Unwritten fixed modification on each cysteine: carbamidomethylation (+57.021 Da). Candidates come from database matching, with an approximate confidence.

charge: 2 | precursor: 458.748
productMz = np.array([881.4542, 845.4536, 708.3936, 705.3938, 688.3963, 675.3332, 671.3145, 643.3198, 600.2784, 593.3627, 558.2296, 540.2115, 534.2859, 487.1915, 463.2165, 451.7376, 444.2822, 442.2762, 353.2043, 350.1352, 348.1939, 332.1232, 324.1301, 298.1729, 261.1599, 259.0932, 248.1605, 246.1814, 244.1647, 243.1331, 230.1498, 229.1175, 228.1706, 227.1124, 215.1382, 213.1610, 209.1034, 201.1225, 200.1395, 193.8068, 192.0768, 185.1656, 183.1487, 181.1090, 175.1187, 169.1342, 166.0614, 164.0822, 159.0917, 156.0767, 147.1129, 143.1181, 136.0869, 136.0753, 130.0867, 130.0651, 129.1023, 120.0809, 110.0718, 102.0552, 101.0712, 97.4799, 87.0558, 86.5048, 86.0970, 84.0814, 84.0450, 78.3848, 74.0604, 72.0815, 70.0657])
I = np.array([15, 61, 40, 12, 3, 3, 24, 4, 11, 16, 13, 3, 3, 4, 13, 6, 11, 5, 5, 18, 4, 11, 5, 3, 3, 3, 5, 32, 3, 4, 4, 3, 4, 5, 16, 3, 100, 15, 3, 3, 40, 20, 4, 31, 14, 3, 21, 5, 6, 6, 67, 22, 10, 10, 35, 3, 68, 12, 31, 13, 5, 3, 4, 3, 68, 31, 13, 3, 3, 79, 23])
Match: AHN[+0.9840]SFIVK (confidence 99%)
Modified residues: deamidation on N3
Elemental formula: C42H65N11O12
Explained intensity: 69%
Backbone bonds with an ion: 6 of 7
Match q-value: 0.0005
From protein: Ribosomal eL28/Mak16 domain-containing protein (BJF96_g4611, A0A2J8DQP3)
Residues: 19-26
Taxon: Verticillium dahliae
Measured neutral mass: 915.481 Da
Residues the ladder does not order: S4-F5
Fragment matches: 209.1034: b2+, 72.0815: imm(V), 86.0970: imm(L/I), 129.1023: y1-H2O+, 147.1129: y1+, 845.4536: y7+, 708.3936: y6+, 130.0867: y1-NH3+, 246.1814: y2+, 110.0718: imm(H), 84.0814: imm(K-NH3), 181.1090: a2+, 671.3145: b6+, 185.1656: internal IV-CO, 350.1352: internal N[+0.9840]SF, 593.3627: y5+, 558.2296: b5+, 463.2165: internal N[+0.9840]SFI, 120.0809: imm(F), 332.1232: internal N[+0.9840]SF-H2O, 324.1301: b3+, 228.1706: y2-H2O+, 348.1939: internal SFI, 643.3198: a6+, 487.1915: internal HN[+0.9840]SF, 261.1599: internal FI, 213.1610: internal IV

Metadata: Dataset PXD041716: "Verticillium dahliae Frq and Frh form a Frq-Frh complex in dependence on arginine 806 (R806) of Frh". This one is from Verticillium dahliae JR2. Mycelia grown 2 days in simulated xylem medium in light; GFP-trap pull-down; chloroform-methanol extraction; trypsin digestion with RapiGest; StageTip cleanup; LC-MS/MS on Q Exactive HF (HCD); MaxQuant/Perseus label-free analysis. The sample: strain: JR2; material: mycelium; medium: simulated xylem medium; time: 2 days; extract: GFP pull-down eluate. Proteins were digested with trypsin. The instrument used was Q Exactive HF. Multiply charged fragments may be listed at their singly charged m/z, since the data were charge-deconvoluted.